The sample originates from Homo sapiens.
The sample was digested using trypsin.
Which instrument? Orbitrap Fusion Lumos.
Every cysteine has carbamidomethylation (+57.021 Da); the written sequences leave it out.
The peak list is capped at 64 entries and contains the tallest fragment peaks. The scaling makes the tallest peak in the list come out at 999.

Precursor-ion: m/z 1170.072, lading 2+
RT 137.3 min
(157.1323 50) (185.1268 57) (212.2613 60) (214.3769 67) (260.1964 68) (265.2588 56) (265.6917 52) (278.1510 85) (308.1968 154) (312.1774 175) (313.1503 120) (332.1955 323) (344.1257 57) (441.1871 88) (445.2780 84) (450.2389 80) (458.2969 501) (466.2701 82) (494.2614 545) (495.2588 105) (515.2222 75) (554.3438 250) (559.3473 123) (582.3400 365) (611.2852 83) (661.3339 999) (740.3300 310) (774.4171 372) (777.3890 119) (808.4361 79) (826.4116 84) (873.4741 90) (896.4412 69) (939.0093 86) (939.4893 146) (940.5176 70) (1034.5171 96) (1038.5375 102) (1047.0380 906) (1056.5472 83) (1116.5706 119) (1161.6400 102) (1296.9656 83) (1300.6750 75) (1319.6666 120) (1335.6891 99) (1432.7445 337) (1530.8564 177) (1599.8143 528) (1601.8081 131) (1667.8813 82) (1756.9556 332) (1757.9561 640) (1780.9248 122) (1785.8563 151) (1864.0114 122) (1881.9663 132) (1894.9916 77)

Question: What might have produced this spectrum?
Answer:
  MDPPLGEPEGSLGWVLPNTAMK (prob. 0.99)

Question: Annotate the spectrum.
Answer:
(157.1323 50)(unknown) (185.1268 57)(unknown) (212.2613 60)(unknown) (214.3769 67)(unknown) (260.1964 68)(unknown) (265.2588 56)(unknown) (265.6917 52)(unknown) (278.1510 85)(y2) (308.1968 154)(internal PPL) (312.1774 175)(unknown) (313.1503 120)(internal PNT) (332.1955 323)(unknown) (344.1257 57)(b3) (441.1871 88)(b4) (445.2780 84)(unknown) (450.2389 80)(y4) (458.2969 501)(unknown) (466.2701 82)(unknown) (494.2614 545)(internal PPLGE) (495.2588 105)(unknown) (515.2222 75)(unknown) (554.3438 250)(unknown) (559.3473 123)(unknown) (582.3400 365)(unknown) (611.2852 83)(b6) (661.3339 999)(y6) (740.3300 310)(b7) (774.4171 372)(y7) (777.3890 119)(unknown) (808.4361 79)(unknown) (826.4116 84)(unknown) (873.4741 90)(y8) (896.4412 69)(unknown) (939.0093 86)(unknown) (939.4893 146)(unknown) (940.5176 70)(unknown) (1034.5171 96)(unknown) (1038.5375 102)(y20-NH3++) (1047.0380 906)(y20++) (1056.5472 83)(unknown) (1116.5706 119)(y10) (1161.6400 102)(unknown) (1296.9656 83)(unknown) (1300.6750 75)(unknown) (1319.6666 120)(unknown) (1335.6891 99)(unknown) (1432.7445 337)(unknown) (1530.8564 177)(unknown) (1599.8143 528)(y15) (1601.8081 131)(unknown) (1667.8813 82)(unknown) (1756.9556 332)(unknown) (1757.9561 640)(unknown) (1780.9248 122)(unknown) (1785.8563 151)(y17) (1864.0114 122)(unknown) (1881.9663 132)(y18-NH3) (1894.9916 77)(unknown)
Likely interfering peptide: AIFLHPEPFSIENGLLTPTLK, 2+, precursor 1169.14. Ions: 185.1268 b2 | 260.1964 y2 | 332.1955 b3 | 445.2780 b4 | 458.2969 y4 | 559.3473 y5 | 582.3400 b5 | 808.4361 b7